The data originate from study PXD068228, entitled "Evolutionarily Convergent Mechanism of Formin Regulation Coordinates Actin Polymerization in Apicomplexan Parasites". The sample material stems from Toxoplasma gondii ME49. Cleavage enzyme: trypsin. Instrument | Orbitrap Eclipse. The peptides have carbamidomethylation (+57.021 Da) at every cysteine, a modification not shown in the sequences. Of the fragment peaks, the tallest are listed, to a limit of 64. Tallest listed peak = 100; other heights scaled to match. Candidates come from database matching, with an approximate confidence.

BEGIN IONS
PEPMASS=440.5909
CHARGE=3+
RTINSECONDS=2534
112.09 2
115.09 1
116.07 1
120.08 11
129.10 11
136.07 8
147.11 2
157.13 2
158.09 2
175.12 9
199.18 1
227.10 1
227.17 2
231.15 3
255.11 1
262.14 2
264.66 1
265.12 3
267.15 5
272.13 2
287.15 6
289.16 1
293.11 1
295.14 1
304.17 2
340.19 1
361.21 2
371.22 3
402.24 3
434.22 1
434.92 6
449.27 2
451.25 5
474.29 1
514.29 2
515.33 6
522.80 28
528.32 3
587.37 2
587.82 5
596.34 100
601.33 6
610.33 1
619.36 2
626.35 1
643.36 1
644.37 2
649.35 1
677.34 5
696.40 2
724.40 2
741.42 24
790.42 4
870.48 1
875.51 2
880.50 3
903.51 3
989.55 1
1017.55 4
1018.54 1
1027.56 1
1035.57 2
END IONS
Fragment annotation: y1 at 175.12; y2 at 289.16; y3 at 402.24; y4 at 515.33; y5 at 644.37; y6 at 741.42; y6^2+ at 371.22; y7^2+ at 449.27; y8^2+ at 522.80; y9^2+ at 596.34; y1-NH3 at 158.09; y2-NH3 at 272.13; y6-NH3 at 724.40; y7-NH3 at 880.50; y8-NH3 at 1027.56; y8-NH3^2+ at 514.29; y9-NH3^2+ at 587.82; b7-NH3^2+ at 451.25; prec-NH3^3+ at 434.92; int. LL-CO at 199.18; int. PE at 227.10; int. LL at 227.17; int. FF-CO at 267.15; int. FF at 295.14; int. FR at 304.17; int. PEL at 340.19; immonium R-NH3 at 112.09; immonium F at 120.08
Candidate: KFFRPELLNR (prob. 99%)
Monoisotopic mass: 1318.7510 Da | Error: -0.1 ppm | From protein: Heat shock protein 101, putative (TGME49_257990, S8GLC5) | Protein's organism: Toxoplasma gondii